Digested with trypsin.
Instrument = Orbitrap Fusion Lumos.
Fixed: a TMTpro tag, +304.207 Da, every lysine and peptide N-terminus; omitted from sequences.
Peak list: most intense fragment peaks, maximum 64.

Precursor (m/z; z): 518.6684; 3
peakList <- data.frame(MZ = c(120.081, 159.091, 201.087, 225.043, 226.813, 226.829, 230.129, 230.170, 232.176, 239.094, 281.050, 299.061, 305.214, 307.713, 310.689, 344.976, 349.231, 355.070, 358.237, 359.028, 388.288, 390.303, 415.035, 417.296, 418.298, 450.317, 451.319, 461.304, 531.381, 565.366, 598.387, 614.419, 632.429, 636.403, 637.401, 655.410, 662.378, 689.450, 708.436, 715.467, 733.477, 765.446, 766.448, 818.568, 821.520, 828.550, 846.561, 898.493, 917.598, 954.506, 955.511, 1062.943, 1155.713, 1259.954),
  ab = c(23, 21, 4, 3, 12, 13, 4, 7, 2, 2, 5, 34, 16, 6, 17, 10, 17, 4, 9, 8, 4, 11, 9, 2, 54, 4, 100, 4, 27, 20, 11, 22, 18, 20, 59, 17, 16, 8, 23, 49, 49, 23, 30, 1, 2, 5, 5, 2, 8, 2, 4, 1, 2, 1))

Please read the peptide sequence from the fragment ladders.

The precursor sits at m/z 518.6684 with charge 3+, so the neutral mass is 1552.983 Da.

y-ion ladder, read starting at the C-terminus, from H2O plus a proton (19.018):
y1 451.319: +432.301 = K(+304.21)
y2 637.401: +186.082 = W
y3 708.436: +71.035 = A
y4 821.520: +113.084 = L/I
Interval from the last y ion to the full peptide (MH+): 732.47 = an unread stretch

b-ion ladder, read starting at the N-terminus, from a single proton (1.007):
b1 418.298: +417.291 = L/I with the terminal +304.21
b2 531.381: +113.083 = L/I
b3 632.429: +101.048 = T
b4 733.477: +101.048 = T
b5 846.561: +113.084 = L/I
b6 917.598: +71.037 = A
From the final b ion to the whole peptide (MH+ minus water): 618.38 = perhaps K(+304.21) + W (order unknown)

Sequence matched: LLTTIAWK (theoretical mass 1552.984 Da). The mass differences alone cannot distinguish L from I.

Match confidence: 0.99
Assigned peaks: 159.091 [imm. W], 305.214 [intact tag], 310.689 [y2-NH3^2], 390.303 [a1], 418.298 [b1], 451.319 [y1], 531.381 [b2], 614.419 [b3-H2O], 632.429 [b3], 637.401 [y2], 708.436 [y3], 715.467 [b4-H2O], 733.477 [b4], 818.568 [a5], 821.520 [y4], 828.550 [b5-H2O], 846.561 [b5], 917.598 [b6]